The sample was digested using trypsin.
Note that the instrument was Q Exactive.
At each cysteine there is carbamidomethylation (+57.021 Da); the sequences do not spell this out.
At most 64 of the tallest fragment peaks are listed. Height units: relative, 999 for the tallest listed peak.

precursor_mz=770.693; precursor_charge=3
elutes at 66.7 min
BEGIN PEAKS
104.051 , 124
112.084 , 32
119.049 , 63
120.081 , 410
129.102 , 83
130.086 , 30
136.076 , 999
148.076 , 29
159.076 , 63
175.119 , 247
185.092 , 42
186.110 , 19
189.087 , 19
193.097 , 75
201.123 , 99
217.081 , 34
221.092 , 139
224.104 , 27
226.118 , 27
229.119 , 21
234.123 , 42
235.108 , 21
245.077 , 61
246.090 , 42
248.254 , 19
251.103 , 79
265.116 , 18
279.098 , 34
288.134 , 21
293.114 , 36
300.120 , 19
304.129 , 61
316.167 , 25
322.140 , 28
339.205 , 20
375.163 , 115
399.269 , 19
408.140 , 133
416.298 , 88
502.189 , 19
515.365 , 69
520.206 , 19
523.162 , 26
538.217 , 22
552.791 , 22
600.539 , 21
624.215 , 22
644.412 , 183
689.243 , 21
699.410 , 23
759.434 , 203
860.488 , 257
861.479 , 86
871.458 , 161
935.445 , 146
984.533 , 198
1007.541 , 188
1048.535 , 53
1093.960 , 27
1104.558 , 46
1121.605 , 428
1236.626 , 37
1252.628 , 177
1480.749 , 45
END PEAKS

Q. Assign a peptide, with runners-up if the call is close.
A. YGTTDYEDLMNFTDEVLKR
Estimated confidence: very high
Runners-up: none

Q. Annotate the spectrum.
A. 136.076 -> imm Y, 1121.605 -> y9, 120.081 -> imm F, 860.488 -> y7, 175.119 -> y1, 759.434 -> y6, 1007.541 -> y8, 644.412 -> y5, 1252.628 -> y10, 935.445 -> y15-H2O++, 221.092 -> b2, 408.140 -> internal-DYE, 104.051 -> imm M, 201.123 -> internal-DL-CO, 416.298 -> y3, 251.103 -> internal-DY-CO, 193.097 -> a2, 515.365 -> y4, 159.076 -> internal-GT, 245.077 -> internal-ED, 304.129 -> b3-H2O, 1104.558 -> y9-NH3, 1480.749 -> y12, 246.090 -> internal-MN, 293.114 -> internal-YE, 279.098 -> internal-DY, 217.081 -> internal-TD, 322.140 -> b3, 538.217 -> b5, 552.791 -> y9-NH3++, 229.119 -> internal-DL, 189.087 -> internal-TD-CO, 520.206 -> b5-H2O, 399.269 -> y3-NH3

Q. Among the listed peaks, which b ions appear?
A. b2, b3 and b5.